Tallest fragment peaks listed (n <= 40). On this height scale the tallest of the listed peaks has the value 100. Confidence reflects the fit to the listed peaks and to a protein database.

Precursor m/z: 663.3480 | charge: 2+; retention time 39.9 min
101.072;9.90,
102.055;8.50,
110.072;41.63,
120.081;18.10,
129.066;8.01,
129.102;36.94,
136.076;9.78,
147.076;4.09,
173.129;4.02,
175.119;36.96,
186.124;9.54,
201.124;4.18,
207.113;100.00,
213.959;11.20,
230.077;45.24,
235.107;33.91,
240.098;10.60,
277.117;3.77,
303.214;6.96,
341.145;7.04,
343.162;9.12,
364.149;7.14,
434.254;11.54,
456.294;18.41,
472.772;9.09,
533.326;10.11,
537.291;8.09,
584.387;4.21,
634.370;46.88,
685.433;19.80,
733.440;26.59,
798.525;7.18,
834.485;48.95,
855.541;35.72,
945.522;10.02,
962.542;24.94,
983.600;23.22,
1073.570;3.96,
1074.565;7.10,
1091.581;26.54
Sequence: SFEQTVTVMKR
Estimated confidence: 0.99
PTMs: none | Elemental formula: C57H96N16O18S | Precursor mass error: +0.4 ppm | Share of listed intensity explained: 61% | Bond coverage: 9 of 10 | Source protein: SUEL-type lectin domain-containing protein (DPMN_096339, A0A9D4L9P8) | Organism: Dreissena polymorpha | Order not shown by the fragments: S1-F2
Interpreted peaks: y_1 = 175.119 | y_2 = 303.214 | y_3 = 434.254 | y_4 = 533.326 | y_5 = 634.370 | y_6 = 733.440 | y_7 = 834.485 | y_8 = 962.542 | y_9 = 1091.581 | b_2 = 235.107 | b_3 = 364.149 | y_8-NH3 = 945.522 | y_8-H2O 2+ = 472.772 | y_9-H2O = 1073.570 | y_9-NH3 = 1074.565 | y_9-H2O 2+ = 537.291 | a_2 = 207.113 | int TV-CO = 173.129 | int TV = 201.124 | int FE = 277.117 | Imm-Q = 101.072 | Imm-E = 102.055 | Imm-F = 120.081

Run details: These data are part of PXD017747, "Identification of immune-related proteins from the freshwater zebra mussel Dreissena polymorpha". Species: Dreissena polymorpha. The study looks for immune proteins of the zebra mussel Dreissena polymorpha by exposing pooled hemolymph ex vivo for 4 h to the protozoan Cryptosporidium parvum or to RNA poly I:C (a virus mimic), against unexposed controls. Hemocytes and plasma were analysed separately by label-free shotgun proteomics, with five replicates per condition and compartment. The digesting enzyme was trypsin. Data acquired on Q Exactive HF.